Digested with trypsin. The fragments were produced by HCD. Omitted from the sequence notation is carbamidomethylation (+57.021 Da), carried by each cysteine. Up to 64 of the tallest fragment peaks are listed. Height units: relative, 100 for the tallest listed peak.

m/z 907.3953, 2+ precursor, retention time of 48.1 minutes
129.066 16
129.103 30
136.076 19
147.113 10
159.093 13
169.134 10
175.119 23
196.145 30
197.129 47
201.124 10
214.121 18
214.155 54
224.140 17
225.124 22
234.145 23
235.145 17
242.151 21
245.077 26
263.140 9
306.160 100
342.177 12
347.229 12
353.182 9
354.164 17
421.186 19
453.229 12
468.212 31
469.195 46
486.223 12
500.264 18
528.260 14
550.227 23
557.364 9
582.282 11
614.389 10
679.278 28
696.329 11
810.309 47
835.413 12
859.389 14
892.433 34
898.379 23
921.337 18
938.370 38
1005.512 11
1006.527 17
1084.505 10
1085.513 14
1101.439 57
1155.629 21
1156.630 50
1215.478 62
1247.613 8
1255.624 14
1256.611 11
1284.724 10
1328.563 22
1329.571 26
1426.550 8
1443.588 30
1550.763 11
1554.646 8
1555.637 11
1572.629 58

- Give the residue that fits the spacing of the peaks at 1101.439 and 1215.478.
  The step is 114.039; asparagine (N) has residue mass 114.043 and matches it.

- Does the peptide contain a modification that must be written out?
  No modifications to list.

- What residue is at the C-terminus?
  It is arginine (R).

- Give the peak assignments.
  136.076 is immonium Y | 175.119 is y1 | 214.155 is a2 | 224.140 is b2-H2O | 225.124 is b2-NH3 | 242.151 is b2 | 245.077 is internal-ED | 306.160 is y2 | 353.182 is b3-H2O | 354.164 is b3-NH3 | 421.186 is y3 | 468.212 is b4-H2O | 469.195 is b4-NH3 | 486.223 is b4 | 550.227 is y4 | 582.282 is b5-NH3 | 679.278 is y5 | 810.309 is y6 | 859.389 is b7-NH3 | 898.379 is prec-H2O++ | 921.337 is y7-NH3 | 938.370 is y7 | 1101.439 is y8 | 1215.478 is y9 | 1328.563 is y10 | 1329.571 is y10 iso1 | 1426.550 is y11-NH3 | 1443.588 is y11 | 1572.629 is y12

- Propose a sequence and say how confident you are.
  QIEDLNYQMEEDMR (prob. 99%)
Probably co-isolated: VNAGWKPDTDIGPLISK, charge 2, m/z 905.99; its peaks: 147.113 is y1 | 214.121 is b2 | 234.145 is y2 | 342.177 is b4 | 347.229 is y3 | 528.260 is b5 | 557.364 is y5 | 614.389 is y6 | 1084.505 is b10 | 1155.629 is y11